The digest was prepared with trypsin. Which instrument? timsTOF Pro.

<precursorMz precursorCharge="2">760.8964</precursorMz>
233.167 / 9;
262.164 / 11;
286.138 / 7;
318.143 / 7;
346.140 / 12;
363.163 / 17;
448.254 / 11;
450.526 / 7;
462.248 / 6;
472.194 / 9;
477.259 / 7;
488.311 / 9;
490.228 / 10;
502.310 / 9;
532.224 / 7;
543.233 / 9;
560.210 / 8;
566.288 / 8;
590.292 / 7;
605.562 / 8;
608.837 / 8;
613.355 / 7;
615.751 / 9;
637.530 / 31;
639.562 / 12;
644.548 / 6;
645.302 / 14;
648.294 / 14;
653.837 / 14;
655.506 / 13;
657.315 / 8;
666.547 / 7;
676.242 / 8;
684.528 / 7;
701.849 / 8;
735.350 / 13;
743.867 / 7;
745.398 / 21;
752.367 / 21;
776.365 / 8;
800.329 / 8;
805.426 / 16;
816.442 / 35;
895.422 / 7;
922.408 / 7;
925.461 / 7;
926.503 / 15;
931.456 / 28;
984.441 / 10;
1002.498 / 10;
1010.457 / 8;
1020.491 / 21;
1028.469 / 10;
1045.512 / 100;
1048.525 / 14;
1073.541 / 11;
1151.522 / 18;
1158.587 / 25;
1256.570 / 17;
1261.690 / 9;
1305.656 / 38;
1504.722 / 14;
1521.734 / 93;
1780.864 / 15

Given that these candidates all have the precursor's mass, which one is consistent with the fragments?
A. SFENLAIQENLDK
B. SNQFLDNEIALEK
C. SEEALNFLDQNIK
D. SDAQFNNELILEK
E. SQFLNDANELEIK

E - SQFLNDANELEIK. Number of matched b and y ions: 0 for A, 3 for B, 0 for C, 0 for D and 9 for E.

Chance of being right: 90%
Interpreted peaks: y4 = 502.310; y6 = 745.398; y7 = 816.442; y8 = 931.456; y9 = 1045.512; y10 = 1158.587; y11 = 1305.656; b3 = 363.163; b5 = 590.292; b7 = 776.365; y5-18 = 613.355; y9-17 = 1028.469; b3-17 = 346.140; parent-17(2+) = 752.367; int(FLND) = 490.228